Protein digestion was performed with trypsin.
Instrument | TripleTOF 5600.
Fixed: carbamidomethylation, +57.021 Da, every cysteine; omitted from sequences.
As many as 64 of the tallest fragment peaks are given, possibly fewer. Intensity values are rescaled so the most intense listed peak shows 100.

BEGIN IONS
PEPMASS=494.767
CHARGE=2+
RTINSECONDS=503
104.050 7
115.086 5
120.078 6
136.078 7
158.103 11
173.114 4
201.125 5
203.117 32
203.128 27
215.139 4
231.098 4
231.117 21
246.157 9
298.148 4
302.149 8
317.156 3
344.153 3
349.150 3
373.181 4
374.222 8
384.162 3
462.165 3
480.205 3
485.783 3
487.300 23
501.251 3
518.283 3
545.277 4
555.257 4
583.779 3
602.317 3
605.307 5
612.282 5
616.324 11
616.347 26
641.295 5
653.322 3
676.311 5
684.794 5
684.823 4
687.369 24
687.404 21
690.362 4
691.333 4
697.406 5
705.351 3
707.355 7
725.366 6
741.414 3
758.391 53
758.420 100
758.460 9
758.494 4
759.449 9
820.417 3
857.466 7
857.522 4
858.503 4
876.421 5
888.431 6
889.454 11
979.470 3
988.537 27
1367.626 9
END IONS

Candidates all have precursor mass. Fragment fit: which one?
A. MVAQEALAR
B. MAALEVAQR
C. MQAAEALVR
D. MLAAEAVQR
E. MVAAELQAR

Option E.

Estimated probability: 99%
Fragment matches:
203.117  a2
231.117  b2
246.157  y2
302.149  b3
374.222  y3
487.300  y4
616.347  y5
687.369  y6
725.366  b7-H2O
758.420  y7